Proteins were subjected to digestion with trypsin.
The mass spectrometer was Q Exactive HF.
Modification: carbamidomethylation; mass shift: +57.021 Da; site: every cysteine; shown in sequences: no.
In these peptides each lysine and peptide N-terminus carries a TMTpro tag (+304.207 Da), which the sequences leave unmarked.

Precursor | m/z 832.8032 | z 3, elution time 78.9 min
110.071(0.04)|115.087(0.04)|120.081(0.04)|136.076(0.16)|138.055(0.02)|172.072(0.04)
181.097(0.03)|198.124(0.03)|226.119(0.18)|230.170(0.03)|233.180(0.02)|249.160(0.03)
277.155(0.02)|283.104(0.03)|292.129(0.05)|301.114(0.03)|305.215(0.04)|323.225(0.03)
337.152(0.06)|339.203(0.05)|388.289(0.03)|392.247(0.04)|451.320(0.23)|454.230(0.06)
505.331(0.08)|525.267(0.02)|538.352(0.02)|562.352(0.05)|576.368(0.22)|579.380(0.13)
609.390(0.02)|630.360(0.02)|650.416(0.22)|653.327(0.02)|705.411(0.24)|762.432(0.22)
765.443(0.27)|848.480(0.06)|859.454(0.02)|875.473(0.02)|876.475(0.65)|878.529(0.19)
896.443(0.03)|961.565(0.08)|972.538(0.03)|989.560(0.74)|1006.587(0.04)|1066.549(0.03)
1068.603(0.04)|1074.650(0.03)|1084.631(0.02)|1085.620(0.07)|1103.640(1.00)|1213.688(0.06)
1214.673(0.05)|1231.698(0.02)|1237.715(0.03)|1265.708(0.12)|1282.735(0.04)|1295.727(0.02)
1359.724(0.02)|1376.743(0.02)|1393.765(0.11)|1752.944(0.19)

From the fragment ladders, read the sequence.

Converting the precursor at m/z 832.8032 (3+) to neutral mass gives 2495.388 Da.

y series, read from the C-terminus, beginning at water plus a proton (19.018):
y1 451.320: +432.302 = K(+304.21)
y2 579.380: +128.060 = Q
y3 650.416: +71.036 = A
y4 765.443: +115.027 = D
y5 878.529: +113.086 = L/I
y6 1006.587: +128.058 = Q
y7 1103.640: +97.053 = P
y8 1231.698: +128.058 = Q
Difference between MH+ and the last y ion: 1264.70 = a gap (residues unknown)

Reading the b ions from the N-terminus, with a proton (1.007) as the start:
b1 392.247: +391.240 = S with the terminal +304.21
b2 505.331: +113.084 = L/I
b3 576.368: +71.037 = A
b4 705.411: +129.043 = E
b5 762.432: +57.021 = G
b6 876.475: +114.043 = N
b7 989.560: +113.085 = L/I
b9 1265.708: +276.148 = tentatively L/I + Y, order unknown
b10 1393.765: +128.057 = Q

Together the steps give SLAEGNL<276.148>QPQLDAQK, with each open stretch written as its mass. Any L could be I.

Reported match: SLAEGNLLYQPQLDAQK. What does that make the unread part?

276.148: LY, 276.147 by calculation
Its calculated mass is 2495.388 Da, and the precursor gives 2495.388.

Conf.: firm, 99%
Matched peaks: 451.320 -> y1+; 579.380 -> y2+; 650.416 -> y3+; 765.443 -> y4+; 878.529 -> y5+; 1006.587 -> y6+; 1103.640 -> y7+; 1231.698 -> y8+; 392.247 -> b1+; 505.331 -> b2+; 576.368 -> b3+; 705.411 -> b4+; 762.432 -> b5+; 876.475 -> b6+; 989.560 -> b7+; 1265.708 -> b9+; 1393.765 -> b10+; 562.352 -> y2-NH3+; 1213.688 -> y8-H2O+; 1214.673 -> y8-NH3+; 859.454 -> b6-NH3+; 972.538 -> b7-NH3+; 1084.631 -> b8-H2O+; 1085.620 -> b8-NH3+; 1376.743 -> b10-NH3+; 848.480 -> a6+; 961.565 -> a7+; 1237.715 -> a9+; 172.072 -> int. GN; 198.124 -> int. QP-CO; 226.119 -> int. QP; 249.160 -> int. LY-CO; 277.155 -> int. LY; 283.104 -> int. EGN-H2O; 292.129 -> int. YQ; 301.114 -> int. EGN; 339.203 -> int. PQL; 454.230 -> int. PQLD; 525.267 -> int. PQLDA; 653.327 -> int. PQLDAQ; 136.076 -> imm Y; 305.215 -> whole tag